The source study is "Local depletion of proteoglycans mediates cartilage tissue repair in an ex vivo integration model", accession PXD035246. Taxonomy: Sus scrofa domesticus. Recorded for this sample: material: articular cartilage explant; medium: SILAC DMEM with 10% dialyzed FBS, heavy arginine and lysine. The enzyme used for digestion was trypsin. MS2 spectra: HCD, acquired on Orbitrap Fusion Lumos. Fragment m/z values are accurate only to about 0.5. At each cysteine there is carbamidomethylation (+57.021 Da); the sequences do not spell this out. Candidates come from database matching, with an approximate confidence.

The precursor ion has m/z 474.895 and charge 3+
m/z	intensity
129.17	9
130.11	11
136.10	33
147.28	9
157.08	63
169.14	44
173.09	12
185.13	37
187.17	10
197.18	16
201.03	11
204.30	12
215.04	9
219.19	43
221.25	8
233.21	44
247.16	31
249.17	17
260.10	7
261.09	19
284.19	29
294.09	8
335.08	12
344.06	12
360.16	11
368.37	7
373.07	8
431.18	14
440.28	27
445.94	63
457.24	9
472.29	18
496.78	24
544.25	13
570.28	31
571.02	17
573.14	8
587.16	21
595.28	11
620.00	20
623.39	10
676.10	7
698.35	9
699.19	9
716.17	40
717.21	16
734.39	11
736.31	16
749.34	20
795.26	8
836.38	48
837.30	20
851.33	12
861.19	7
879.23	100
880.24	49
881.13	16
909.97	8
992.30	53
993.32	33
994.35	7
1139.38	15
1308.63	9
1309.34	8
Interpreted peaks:
147.28 y1+ +K
204.30 y2+ +G
335.08 y3+ +M
472.29 y4+ +H
587.16 y5+ +D
716.17 y6+ +E
879.23 y7+ +Y
440.28 y7++
992.30 y8+ +L
496.78 y8++
1139.38 y9+ +F
570.28 y9++
620.00 y10++ +V
445.94 y11+++ +P
185.13 b2+ +SP
284.19 b3+ +V
431.18 b4+ +F
544.25 b5+ +L
836.38 b7+ +YE
130.11 y1-NH3+
699.19 y6-NH3+
861.19 y7-H2O+
157.08 a2+
294.09 y5++ or y7+++
136.10 immonium Y
717.21 y6+ 13C
837.30 b7+ 13C
880.24 y7+ 13C
993.32 y8+ 13C
Candidate: SPVFLYEDHMGK 99%
Modified residues: none
Formula: C65H95N15O19S
Order taken from the database: none